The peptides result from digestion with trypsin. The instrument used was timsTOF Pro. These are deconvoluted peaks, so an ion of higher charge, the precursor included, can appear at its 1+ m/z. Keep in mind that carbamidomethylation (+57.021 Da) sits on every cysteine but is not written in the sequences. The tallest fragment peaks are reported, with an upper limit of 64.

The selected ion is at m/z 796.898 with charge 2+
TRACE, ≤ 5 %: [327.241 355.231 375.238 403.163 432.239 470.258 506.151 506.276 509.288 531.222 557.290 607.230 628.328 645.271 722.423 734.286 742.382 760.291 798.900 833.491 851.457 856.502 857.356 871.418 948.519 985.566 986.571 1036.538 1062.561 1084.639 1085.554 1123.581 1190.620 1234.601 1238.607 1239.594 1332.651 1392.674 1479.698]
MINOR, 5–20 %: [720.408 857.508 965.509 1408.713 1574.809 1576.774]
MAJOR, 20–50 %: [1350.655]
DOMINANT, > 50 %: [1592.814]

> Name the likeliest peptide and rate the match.
LECGANDIK(+86.04)MSLR - 0.90

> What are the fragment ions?
375.238 -> y3, 506.276 -> y4, 720.408 -> y5, 833.491 -> y6, 948.519 -> y7, 1062.561 -> y8, 1190.620 -> y10, 1350.655 -> y11, 1479.698 -> y12, 403.163 -> b3, 531.222 -> b5, 645.271 -> b6, 760.291 -> b7, 1332.651 -> y11-H2O, 557.290 -> internal NDIK(+86.04)

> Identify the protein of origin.
Uromodulin (Umod, Q91X17), residues 334 to 346.

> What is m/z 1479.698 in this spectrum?
The signal at m/z 1479.698 corresponds to y12, namely the last 12 residues (ECGANDIKMSLR), charge 1+.

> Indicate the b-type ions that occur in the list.
b3, b5, b6 and b7.

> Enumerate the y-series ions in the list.
y3, y4, y5, y6, y7, y8, y10, y11 and y12.